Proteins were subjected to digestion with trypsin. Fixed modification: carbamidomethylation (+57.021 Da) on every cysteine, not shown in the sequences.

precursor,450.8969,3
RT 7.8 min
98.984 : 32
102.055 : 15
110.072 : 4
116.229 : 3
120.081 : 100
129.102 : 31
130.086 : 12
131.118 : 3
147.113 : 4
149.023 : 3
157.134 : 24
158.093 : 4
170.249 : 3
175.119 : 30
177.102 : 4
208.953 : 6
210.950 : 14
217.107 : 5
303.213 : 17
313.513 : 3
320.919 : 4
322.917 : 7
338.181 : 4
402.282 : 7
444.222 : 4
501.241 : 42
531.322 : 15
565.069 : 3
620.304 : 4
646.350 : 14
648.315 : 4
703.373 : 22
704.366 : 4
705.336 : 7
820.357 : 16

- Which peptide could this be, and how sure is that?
  SRAEGFGDEVKR (prob. 0.99)

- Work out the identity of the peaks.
  immonium E at 102.06, immonium F at 120.08, b3^2+ at 158.09, y1 at 175.12, y2 at 303.21, y3 at 402.28, b4 at 444.22, b5 at 501.24, y4 at 531.32, y5 at 646.35, b6 at 648.32, y6 at 703.37, b7 at 705.34, b8 at 820.36

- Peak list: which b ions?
  b3, b4, b5, b6, b7 and b8.

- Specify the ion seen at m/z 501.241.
  m/z 501.241: b5, the first 5 residues (SRAEG), charge 1+.

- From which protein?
  Glutamyl-tRNA(Gln) amidotransferase subunit A (gatA, A0A7K1P0N0, Helicobacter pylori), residues 318 to 329.